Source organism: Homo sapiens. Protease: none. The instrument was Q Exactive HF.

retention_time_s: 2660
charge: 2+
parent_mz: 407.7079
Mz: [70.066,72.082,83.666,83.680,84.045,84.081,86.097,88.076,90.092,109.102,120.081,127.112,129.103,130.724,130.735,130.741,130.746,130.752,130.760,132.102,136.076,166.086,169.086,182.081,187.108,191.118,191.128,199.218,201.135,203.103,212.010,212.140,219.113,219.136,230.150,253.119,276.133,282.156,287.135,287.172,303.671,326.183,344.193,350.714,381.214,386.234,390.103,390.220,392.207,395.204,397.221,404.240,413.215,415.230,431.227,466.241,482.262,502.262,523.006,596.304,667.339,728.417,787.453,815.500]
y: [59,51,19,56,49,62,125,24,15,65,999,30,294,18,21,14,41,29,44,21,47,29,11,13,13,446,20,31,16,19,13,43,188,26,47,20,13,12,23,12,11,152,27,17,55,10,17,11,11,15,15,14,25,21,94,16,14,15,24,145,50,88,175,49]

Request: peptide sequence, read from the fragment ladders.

At charge 2+, a precursor m/z of 407.7079 gives a neutral mass of 813.401 Da.

y series, reading in from the C-terminus, initial value water plus a proton (19.018):
y1 166.086: +147.068 = F
y2 253.119: +87.033 = S
y3 381.214: +128.095 = K
y4 482.262: +101.048 = T
y ion 596.304: +114.042 = a mass that would fit N, or G + G
y ion 667.339: +71.035 = A
Step from the final y ion to the whole peptide (MH+): 147.07 = F

b fragments, read from the N-terminus, starting with one proton (1.007):
b2 219.113: +218.106 = a gap that fits A + F (order open)
b3 276.133: +57.020 = G

From b 276.133, y 482.262 and the neutral mass: 57.02 = G

Peptide: FAGGTKSF | calculated mass: 813.402 Da.

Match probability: 0.99
Matched peaks: Imm-K-NH3 (84.081) | Imm-F (120.081) | y1 (166.086) | a2 (191.118) | TK-H2O internal (212.140) | b2 (219.113) | TK internal (230.150) | y2 (253.119) | b3 (276.133) | AGGT internal (287.135) | GTK internal (287.172) | GGTK internal (344.193) | y3 (381.214) | y4 (482.262) | y6 (596.304) | y7 (667.339)